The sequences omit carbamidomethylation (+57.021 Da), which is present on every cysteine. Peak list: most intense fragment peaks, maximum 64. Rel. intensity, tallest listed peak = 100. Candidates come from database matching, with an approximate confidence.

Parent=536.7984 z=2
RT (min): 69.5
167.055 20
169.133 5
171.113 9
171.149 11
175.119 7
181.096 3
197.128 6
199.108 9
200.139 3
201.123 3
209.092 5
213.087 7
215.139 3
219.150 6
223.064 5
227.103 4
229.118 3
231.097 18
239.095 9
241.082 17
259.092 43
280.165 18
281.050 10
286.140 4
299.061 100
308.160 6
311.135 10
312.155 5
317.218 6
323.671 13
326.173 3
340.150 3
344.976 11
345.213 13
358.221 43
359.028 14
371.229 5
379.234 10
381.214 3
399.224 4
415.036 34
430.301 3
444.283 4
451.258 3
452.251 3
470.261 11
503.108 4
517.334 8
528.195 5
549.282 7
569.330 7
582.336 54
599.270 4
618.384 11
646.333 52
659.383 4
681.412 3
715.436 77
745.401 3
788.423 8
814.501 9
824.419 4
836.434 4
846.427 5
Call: EEVPTSIAVK
Confidence: firm
Chemical formula: C47H81N11O17
Intensity explained: 33%
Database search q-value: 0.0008
From protein: GTPase Era (era, O67800)
Neutral mass: 1071.582 Da
Marked peaks:
317.218: y3 +AVK
430.301: y4 +I
517.334: y5 +S
618.384: y6 +T
715.436: y7 +P
358.221: y7++
814.501: y8 +V
259.092: b2 +EE
241.082: b2-H2O
340.150: b3-H2O
231.097: a2
286.140: internal-PTS
371.229: internal-SIAV
399.224: internal-PTSI
470.261: internal-PTSIA
569.330: internal-PTSIAV
Probably mixed in: EPVVPGAVM[Oxidation]R, charge 2, m/z 535.79; its peaks: y1 175.119, b2 227.103, b3 326.173, y5 549.282, y6 646.333, y7 745.401

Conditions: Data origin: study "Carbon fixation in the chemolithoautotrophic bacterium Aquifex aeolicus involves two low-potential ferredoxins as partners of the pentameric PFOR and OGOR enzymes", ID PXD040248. Material from Aquifex aeolicus was analysed. Shotgun proteomic profiling of the chemolithoautotrophic hyperthermophile Aquifex aeolicus grown on hydrogen, thiosulfate and CO2, to check which carbon fixation enzymes (reverse TCA cycle, putative Wood-Ljungdahl-like pathway) are produced. These two runs are duplicate total-protein extracts prepared with the S-Trap method; there is no experimental contrast. Experimental condition: strain: VF5; material: cells; medium: SME mineral medium with thiosulfate under H2/CO2; time: late exponential phase; extract: total protein extract (5% SDS), S-Trap digestion. Digestion protease: trypsin. Fragmentation was carried out by HCD, with Q Exactive as the instrument.